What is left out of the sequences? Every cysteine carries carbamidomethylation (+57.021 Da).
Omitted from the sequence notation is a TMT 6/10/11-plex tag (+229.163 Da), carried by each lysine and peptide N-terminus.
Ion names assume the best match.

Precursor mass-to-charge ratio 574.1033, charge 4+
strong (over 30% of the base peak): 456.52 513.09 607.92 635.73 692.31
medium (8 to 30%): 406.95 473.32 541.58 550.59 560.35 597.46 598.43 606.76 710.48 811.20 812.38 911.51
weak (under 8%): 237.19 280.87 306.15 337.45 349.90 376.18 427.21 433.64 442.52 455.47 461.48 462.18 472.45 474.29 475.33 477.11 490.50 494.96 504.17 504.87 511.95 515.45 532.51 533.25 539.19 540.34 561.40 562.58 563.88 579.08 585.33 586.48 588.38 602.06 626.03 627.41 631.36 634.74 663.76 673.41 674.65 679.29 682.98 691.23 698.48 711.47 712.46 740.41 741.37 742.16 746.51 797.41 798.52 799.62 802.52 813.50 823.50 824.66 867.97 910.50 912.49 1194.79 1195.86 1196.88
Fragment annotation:
  376.18 y1 +K
  473.32 y2 +P
  237.19 y2++
  560.35 y3 +S
  280.87 y3++
  673.41 y4 +I
  550.59 y8++
  606.76 y9++ +I
  635.73 y10++ +G
  692.31 y11++ +I
  585.33 b4
  698.48 b5 +L
  812.38 b6 +N
  406.95 b6++
  911.51 b7 +V
  456.52 b7++
  513.09 b8++ +I
  541.58 b9++ +G
  1194.79 b10 +I
  811.20 b14++
  474.29 y2 isotope
  561.40 y3 isotope
  586.48 b4 isotope
  813.50 b6 isotope
  912.49 b7 isotope
  1195.86 b10 isotope
Top hit: INAGLNVIGIPSEIISPK (99%)
PTMs: only the fixed ones
Formula: C99[13C]8H183N23[15N]2O29
Calculated mass: 2292.3823 Da
Error: +0.8 ppm
Explained intensity: 74%
Backbone bonds with an ion: 11 of 17
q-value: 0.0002
Source protein: Pyruvate dehydrogenase phosphatase regulatory subunit, mitochondrial (PDPR, Q8NCN5)
Species: Homo sapiens
Neutral mass: 2292.384 Da
Residues whose order the peaks leave open: I1-G4, P11-I14

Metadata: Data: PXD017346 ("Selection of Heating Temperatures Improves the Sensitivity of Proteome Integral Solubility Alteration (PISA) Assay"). This one is from Homo sapiens. Digestion was done with trypsin. Measured on Orbitrap Fusion (CID). The fragment scans are low resolution (about ±0.5 m/z).